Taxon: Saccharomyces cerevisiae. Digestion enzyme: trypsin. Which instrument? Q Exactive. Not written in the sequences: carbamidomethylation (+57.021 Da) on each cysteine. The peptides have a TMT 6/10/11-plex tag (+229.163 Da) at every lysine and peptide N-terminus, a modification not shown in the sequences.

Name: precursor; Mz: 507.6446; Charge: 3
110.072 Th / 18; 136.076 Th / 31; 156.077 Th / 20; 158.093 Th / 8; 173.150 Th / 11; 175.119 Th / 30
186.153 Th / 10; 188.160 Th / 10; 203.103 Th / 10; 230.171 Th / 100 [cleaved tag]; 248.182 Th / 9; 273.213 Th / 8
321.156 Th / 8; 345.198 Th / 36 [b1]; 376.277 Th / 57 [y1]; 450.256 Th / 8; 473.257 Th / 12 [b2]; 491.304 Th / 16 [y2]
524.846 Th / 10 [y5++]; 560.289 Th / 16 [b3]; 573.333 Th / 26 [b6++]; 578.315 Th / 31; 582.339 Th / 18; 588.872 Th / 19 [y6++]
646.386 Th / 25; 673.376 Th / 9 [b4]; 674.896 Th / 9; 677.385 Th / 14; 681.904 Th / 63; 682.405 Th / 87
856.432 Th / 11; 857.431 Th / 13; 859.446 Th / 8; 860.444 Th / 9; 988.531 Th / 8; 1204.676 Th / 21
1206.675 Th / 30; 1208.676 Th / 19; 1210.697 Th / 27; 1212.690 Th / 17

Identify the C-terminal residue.
Residue: lysine (K).

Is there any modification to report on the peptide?
No, none to report.

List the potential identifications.
DQSIKDK (very high)

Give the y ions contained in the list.
y1, y2, y5 and y6.

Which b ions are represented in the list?
b1, b2, b3, b4 and b6.